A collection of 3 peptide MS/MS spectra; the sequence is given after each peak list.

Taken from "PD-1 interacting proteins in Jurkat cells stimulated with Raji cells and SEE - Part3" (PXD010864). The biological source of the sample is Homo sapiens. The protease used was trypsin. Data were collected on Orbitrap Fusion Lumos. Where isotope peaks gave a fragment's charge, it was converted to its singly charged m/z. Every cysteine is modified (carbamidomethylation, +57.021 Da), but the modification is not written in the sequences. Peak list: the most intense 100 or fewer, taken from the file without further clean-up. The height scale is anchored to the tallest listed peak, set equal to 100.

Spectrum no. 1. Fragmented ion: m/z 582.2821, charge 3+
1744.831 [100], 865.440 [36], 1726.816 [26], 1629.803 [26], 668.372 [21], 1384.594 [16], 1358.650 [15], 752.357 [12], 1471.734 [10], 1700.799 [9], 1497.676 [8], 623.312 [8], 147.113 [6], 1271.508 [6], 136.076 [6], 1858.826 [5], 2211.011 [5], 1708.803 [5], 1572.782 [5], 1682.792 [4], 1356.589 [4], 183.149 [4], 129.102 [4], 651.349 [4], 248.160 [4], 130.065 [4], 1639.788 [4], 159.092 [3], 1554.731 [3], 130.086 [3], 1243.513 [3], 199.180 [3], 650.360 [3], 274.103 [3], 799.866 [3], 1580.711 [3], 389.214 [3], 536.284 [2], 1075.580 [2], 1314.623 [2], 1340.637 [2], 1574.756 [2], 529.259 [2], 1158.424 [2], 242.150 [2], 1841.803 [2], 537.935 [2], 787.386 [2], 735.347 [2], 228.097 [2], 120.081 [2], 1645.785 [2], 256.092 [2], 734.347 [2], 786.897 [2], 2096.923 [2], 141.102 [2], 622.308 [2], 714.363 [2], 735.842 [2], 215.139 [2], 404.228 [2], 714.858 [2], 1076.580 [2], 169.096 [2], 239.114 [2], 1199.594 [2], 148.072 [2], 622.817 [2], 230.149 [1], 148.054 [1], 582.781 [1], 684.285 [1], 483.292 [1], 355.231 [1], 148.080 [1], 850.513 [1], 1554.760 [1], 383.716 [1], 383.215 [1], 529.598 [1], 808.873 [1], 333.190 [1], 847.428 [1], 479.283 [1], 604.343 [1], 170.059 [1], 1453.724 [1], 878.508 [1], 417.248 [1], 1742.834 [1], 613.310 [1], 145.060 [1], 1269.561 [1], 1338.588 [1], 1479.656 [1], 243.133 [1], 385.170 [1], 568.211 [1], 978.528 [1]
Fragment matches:
147.113: y1
248.160: y2
479.283: y9²⁺
1358.650: y12
1471.734: y13
1572.782: y14
786.897: y14²⁺
1629.803: y15
274.103: b3
1158.424: b11
1271.508: b12
1384.594: b13
1497.676: b14
129.102: y1-H2O
130.086: y1-NH3
230.149: y2-H2O
1340.637: y12-H2O
1453.724: y13-H2O
1554.760: y14-H2O
256.092: b3-H2O
1479.656: b14-H2O
1580.711: b15-H2O
145.060: a2
1243.513: a12
1744.831: parent
120.081: imm. F
First choice: DGTIDFTPGSELLITK with a calcium ion in place of two protons (+37.947 Da); the site is not settled - 0.90
Organism: Homo sapiens; Observed mass: 1743.824 Da

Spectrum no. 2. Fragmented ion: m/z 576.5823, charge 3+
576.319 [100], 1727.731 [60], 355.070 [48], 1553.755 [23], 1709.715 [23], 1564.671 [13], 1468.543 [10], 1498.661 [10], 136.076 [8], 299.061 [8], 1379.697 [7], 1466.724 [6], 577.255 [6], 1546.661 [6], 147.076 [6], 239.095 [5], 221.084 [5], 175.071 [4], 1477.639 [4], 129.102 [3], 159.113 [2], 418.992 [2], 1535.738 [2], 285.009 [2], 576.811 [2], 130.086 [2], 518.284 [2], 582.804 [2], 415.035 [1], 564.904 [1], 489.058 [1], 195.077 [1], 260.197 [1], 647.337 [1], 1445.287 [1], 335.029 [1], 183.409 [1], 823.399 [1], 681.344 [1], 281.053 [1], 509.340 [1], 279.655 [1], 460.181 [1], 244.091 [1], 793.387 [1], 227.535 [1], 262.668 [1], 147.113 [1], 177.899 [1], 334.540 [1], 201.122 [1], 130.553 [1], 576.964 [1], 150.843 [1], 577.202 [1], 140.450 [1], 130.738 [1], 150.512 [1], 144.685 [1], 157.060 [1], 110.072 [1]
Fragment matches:
147.113: y1
260.197: y2
518.284: y4
1477.639: y11
1564.671: y12
1468.543: b11
129.102: y1-H2O
130.086: y1-NH3
1546.661: y12-H2O
1727.731: parent
136.076: imm. Y
First choice: YSEKEDKYEEEIK + a calcium ion in place of two protons (+37.947 Da) (site open) - 0.90
Organism: Homo sapiens; Observed mass: 1726.725 Da

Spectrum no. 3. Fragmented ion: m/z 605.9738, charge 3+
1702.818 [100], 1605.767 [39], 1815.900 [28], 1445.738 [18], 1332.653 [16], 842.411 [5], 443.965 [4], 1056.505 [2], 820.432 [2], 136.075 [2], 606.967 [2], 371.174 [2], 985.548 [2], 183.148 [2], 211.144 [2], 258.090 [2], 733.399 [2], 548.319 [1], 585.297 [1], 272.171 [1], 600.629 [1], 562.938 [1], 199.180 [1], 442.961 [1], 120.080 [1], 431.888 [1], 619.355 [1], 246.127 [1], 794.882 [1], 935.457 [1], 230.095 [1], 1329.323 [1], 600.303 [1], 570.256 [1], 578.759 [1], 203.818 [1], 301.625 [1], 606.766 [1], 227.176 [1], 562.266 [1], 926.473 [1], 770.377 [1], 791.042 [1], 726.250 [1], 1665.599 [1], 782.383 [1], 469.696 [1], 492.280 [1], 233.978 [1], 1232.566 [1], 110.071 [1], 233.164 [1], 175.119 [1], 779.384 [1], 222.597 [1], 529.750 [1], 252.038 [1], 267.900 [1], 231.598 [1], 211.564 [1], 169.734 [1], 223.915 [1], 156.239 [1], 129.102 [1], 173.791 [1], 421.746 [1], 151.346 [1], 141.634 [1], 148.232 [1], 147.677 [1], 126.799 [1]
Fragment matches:
175.119: y1
272.171: y2
548.319: y4
619.355: y5
733.399: y7
820.432: y8
1056.505: y10
585.297: y11²⁺
1332.653: y12
1445.738: y13
1605.767: y14
1702.818: y15
211.144: b2
371.174: b3
183.148: a2
600.303: parent-NH3³⁺
1815.900: parent
230.095: int PC-CO
258.090: int PC
136.075: imm. Y
First choice: LPCIYLVDSGGAYLPR with a sodium ion in place of a proton (+21.982 Da) (unlocalised) - 0.90
Organism: Homo sapiens; Observed mass: 1814.900 Da